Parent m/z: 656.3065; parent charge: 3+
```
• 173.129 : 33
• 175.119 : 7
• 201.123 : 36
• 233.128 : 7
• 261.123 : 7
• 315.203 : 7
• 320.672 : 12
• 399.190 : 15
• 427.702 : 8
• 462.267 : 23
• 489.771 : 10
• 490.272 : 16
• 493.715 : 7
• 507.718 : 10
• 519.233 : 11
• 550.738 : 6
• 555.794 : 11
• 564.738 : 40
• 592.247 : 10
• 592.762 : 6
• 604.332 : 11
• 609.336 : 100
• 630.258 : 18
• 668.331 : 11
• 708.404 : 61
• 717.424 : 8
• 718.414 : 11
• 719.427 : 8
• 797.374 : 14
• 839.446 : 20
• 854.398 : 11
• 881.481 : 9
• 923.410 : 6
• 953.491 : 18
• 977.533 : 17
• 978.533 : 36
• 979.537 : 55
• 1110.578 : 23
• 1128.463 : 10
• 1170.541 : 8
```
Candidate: HRC(cam)TIEGC(cam)NMVFSSLR
Reliability: 99%
Formula: C80H131N27O25S3 | Intensity explained: 60% | Species: Homo sapiens | Observed mass: 1965.898 Da | Order not fixed by the main ion series: H1-I5, S13-L15
Identified fragments:
* 175.119 = y1
* 462.267 = y4
* 609.336 = y5
* 708.404 = y6
* 839.446 = y7
* 953.491 = y8
* 1170.541 = y10
* 668.331 = b5
* 797.374 = b6
* 399.190 = b6^2
* 854.398 = b7
* 427.702 = b7^2
* 507.718 = b8^2
* 1128.463 = b9
* 564.738 = b9^2
* 630.258 = b10^2
* 173.129 = internal SL-CO
* 201.123 = internal SL

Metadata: The sample under study is from Homo sapiens. Experimental condition: strain: U2OS; treatment: hydroxyurea; time: 2 h; extract: His10-SUMO-2 conjugate purification (denaturing). Digestion of the proteins employed trypsin. Precursor fragmentation: HCD.